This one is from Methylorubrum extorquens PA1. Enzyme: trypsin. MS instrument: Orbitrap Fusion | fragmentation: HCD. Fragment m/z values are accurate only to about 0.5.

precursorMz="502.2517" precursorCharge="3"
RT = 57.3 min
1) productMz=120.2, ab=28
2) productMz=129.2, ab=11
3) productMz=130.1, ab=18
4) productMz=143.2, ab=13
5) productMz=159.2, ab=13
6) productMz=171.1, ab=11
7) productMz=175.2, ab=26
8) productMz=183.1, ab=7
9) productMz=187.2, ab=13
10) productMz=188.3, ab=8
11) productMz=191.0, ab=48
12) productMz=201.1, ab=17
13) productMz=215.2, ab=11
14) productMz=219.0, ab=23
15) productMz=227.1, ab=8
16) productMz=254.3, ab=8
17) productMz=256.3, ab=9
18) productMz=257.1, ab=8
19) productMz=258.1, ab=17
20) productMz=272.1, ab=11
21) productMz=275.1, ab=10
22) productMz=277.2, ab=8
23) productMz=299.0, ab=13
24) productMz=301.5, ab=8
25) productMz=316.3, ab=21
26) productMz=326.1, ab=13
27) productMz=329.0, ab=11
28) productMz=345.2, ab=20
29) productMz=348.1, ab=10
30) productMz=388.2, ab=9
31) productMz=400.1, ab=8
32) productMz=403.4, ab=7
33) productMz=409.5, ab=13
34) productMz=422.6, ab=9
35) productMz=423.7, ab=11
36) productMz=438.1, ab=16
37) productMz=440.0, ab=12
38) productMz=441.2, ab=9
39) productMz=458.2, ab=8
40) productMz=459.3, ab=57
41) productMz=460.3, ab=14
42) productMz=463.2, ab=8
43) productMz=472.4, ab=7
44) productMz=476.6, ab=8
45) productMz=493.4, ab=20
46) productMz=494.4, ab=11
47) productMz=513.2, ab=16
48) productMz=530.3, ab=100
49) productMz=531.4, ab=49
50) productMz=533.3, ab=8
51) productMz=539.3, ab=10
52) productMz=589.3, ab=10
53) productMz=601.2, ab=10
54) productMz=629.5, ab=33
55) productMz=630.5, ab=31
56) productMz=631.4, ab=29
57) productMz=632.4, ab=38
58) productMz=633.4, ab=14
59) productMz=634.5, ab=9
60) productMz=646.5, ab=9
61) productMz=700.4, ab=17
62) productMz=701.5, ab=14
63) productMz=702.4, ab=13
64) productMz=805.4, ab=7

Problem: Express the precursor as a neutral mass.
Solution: That works out to 1503.733 Da: (m/z − 1.00728) × 3.

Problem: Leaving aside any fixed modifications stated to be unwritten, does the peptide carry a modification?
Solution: No modifications to list.

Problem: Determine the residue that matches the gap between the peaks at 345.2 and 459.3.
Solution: The peaks are 114.1 apart, matching asparagine (N) with residue mass 114.0.

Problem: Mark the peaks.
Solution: 175.2 (y1 +R), 345.2 (y3 +AV), 459.3 (y4 +N), 530.3 (y5 +A), 629.5 (y6 +V), 700.4 (y7 +A), 219.0 (b2 +AF), 348.1 (b3 +E), 805.4 (b8), 403.4 (b8^2), 201.1 (b2-H2O), 191.0 (a2), 120.2 (imm F), 460.3 (y4 iso1)

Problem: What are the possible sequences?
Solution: AFEAEGAEAVANAVR
Certainty: 0.99
Could also be: nothing close